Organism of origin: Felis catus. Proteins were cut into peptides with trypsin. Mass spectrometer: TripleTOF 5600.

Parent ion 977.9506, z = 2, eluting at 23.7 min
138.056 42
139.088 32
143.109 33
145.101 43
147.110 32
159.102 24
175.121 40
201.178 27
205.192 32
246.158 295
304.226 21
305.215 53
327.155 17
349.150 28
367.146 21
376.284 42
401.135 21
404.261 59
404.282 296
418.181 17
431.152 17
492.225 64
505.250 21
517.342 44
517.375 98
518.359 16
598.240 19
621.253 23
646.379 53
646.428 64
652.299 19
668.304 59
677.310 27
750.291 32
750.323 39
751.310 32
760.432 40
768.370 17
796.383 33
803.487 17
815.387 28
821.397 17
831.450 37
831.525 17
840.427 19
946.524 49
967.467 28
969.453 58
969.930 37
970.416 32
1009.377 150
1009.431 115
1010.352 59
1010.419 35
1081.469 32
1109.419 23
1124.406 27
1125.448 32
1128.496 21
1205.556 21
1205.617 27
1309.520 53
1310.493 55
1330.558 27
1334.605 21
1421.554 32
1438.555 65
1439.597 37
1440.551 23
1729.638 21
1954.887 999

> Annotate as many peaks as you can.
ion	m/z
y1 +R	175.121
y2 +A	246.158
y4 +MD	492.225
y6 +EE	750.323
y9 +GSD	1009.377
y10 +D	1124.406
y11^2 +A	598.240
y12 +N	1309.520
y13 +E	1438.555
b1 +[iTRAQ8plex]-V	404.282
b2 +I	517.375
b3 +E	646.428
b6 +NAD	946.524
b9 +GSD	1205.617
y13-NH3	1421.554
a1	376.284
precursor-NH3^2	969.453
intact tag	305.215

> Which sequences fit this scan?
[iTRAQ8plex]-VIENADGSDEEMDAR
Estimated confidence: almost certain, 99%

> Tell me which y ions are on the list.
y1, y2, y4, y6, y9, y10, y11, y12 and y13.

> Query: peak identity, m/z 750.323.
It is y6 at m/z 750.323: the last 6 residues (EEMDAR), charge 1+.